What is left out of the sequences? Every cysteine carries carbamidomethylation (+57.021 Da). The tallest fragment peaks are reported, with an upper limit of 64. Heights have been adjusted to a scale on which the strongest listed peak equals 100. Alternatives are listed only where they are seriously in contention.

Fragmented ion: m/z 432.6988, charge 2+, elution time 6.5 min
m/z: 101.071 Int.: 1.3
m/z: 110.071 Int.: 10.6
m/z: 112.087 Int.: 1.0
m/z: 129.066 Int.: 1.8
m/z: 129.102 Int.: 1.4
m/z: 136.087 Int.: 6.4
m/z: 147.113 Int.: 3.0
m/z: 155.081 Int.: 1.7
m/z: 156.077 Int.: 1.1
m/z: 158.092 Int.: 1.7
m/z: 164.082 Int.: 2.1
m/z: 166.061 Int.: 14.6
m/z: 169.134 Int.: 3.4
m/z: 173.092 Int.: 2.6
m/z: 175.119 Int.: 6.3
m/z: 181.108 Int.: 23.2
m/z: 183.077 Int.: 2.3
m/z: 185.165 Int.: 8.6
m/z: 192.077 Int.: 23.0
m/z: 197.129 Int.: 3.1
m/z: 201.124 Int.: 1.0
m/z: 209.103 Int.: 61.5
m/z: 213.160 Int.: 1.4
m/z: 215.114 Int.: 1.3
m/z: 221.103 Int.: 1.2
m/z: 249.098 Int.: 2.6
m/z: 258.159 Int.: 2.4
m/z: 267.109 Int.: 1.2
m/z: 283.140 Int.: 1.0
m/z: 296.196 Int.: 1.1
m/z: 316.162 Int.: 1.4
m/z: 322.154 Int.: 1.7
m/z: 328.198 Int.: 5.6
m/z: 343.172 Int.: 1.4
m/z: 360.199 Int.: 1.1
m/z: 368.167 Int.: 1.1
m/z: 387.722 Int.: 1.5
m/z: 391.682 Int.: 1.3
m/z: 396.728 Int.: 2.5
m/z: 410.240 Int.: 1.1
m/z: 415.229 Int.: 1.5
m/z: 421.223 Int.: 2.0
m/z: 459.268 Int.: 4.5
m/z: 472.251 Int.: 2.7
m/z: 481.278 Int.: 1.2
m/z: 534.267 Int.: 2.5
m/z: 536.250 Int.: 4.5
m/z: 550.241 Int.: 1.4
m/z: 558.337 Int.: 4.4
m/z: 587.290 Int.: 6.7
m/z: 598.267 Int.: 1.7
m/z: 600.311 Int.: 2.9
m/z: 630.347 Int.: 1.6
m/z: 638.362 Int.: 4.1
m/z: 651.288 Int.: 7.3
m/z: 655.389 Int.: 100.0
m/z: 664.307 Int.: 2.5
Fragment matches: y1 at 175.119, y2 at 322.154, y3 at 421.223, y4 at 536.250, y6 at 664.307, y1-NH3 at 158.092, y4-CH4SO at 472.251, y6-CH4SO at 600.311, b2-H2O at 183.077, a2 at 173.092, imm R-NH3 at 112.087
Top hit: EAGADVM[Oxidation]R (prob. 0.90)
Calculated monoisotopic mass: 863.3807 Da; Cleavages seen: 5 of 7; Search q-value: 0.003; Order not shown by the fragments: E1-A2, G3-A4

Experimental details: Proteins were proteolysed with trypsin. Fragmentation: HCD; instrument: Orbitrap Exploris 480.